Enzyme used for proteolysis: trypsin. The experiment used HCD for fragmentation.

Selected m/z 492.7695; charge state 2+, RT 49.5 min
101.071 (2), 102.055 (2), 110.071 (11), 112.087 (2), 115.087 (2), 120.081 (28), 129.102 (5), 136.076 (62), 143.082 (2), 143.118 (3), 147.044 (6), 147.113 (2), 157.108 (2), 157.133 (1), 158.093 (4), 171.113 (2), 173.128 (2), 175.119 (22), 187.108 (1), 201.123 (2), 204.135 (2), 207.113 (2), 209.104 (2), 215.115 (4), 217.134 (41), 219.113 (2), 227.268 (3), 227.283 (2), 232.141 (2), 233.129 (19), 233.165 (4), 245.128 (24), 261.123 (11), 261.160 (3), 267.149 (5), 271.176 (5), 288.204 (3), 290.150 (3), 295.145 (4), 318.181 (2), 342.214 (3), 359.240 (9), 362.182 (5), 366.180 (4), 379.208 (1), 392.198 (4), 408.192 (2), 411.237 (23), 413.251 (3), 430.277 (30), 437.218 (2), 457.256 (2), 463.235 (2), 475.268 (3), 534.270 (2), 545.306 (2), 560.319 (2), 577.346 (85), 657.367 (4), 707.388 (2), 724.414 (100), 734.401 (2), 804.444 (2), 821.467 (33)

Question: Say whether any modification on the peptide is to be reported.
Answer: Negative.

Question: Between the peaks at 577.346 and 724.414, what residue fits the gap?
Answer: The gap is 147.068, which matches phenylalanine (F), residue mass 147.068.

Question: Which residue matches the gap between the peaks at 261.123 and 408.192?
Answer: Delta = 147.069; match: phenylalanine (F) (residue mass 147.068).

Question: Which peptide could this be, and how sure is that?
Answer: YPFFAALR, high, 99%

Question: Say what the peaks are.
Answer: y6 (724.414) | y5 (577.346) | Imm-Y (136.076) | int. PF-CO (217.134) | y7 (821.467) | y4 (430.277) | Imm-F (120.081) | int. PF (245.128) | y7 2+ (411.237) | y1 (175.119) | a2 (233.129) | b2 (261.123) | y3 (359.240) | y2-NH3 (271.176) | int. FF-CO (267.149) | y1-NH3 (158.093) | int. PFF (392.198) | int. FFA (366.180) | int. FF (295.145) | y3-NH3 (342.214) | int. FAA (290.150) | y4-NH3 (413.251) | y2 (288.204) | y5-NH3 (560.319) | y6-NH3 (707.388) | y7-NH3 (804.444) | int. PFFAA (534.270) | int. PFFA (463.235) | int. AA-CO (115.087) | b3 (408.192) | Imm-R-NH3 (112.087) | int. FA (219.113) | int. AA (143.082) | y1-H2O (157.108) | int. FFAA (437.218)

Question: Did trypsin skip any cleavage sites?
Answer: There are none.

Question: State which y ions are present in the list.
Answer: y1, y2, y3, y4, y5, y6 and y7.

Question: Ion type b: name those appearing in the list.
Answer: b2 and b3.

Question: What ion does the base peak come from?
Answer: At m/z 724.414: y6, corresponding to the last 6 residues (FFAALR), charge 1+.